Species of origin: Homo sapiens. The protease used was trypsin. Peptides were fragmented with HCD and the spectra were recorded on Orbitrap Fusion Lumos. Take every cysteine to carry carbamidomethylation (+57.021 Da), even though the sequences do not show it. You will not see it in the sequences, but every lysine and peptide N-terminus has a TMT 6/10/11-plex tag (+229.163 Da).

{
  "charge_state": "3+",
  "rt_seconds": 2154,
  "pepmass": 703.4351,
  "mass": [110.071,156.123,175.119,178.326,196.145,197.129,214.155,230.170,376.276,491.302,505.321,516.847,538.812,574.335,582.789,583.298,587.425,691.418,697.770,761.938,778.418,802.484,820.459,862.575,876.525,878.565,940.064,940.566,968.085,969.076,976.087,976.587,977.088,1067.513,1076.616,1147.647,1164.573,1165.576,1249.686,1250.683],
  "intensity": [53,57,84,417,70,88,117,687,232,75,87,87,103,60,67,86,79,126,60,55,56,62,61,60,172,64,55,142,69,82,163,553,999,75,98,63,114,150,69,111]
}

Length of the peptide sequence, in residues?
11 residues long.

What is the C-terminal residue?
Lysine, i.e. K.

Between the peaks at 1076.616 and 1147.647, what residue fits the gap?
Gap 71.031: alanine (A), residue mass 71.037.

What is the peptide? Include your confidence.
KMSAAEAVKEK (99%)

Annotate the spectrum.
y1	376.28
y2	505.32
y3	862.58
y5²⁺	516.85
b1	587.43
b4	876.53
b6	1076.62
b6²⁺	538.81
b7	1147.65
b7²⁺	574.34
b9²⁺	802.48
precursor-NH3³⁺	697.77
intact tag	230.17